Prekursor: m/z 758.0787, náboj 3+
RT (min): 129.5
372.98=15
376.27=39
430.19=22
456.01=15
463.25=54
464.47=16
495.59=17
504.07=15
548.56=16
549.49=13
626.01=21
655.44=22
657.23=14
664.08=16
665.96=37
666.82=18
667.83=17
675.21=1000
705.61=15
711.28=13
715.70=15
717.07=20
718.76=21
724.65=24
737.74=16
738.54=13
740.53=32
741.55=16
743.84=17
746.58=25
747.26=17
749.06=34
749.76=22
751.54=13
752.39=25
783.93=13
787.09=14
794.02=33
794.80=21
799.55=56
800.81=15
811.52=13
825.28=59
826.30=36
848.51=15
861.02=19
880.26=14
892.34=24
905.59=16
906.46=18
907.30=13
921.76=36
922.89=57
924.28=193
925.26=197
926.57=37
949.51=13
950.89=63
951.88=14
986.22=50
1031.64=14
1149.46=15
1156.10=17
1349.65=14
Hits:
#1 (ac)-MQAGPVQAVPPPPPVATESK(tmt) (confidence 90%)
Mods: acetylation on the N-terminus and a TMT 6/10/11-plex tag on K20; Theoretical neutral mass: 2271.2136 Da; Bonds covered: 6 of 19; Neutral mass: 2271.214 Da; Residues the ladder does not order: M1-Q2, A3-G4, P5-A8, P10-E18
Assigned peaks: 376.27 = y1, 463.25 = y2, 675.21 = y11 2+, 724.65 = y12 2+, 986.22 = y18 2+, 430.19 = b4, 825.28 = b8, 924.28 = b9, 665.96 = y11-H2O 2+, 826.30 = b8 isotope

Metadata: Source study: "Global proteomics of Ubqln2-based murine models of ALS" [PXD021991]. The study covers Homo sapiens and Mus musculus. Protein cleavage by trypsin. The experiment used CID for fragmentation. MS2 resolution: low (0.5 m/z tolerance).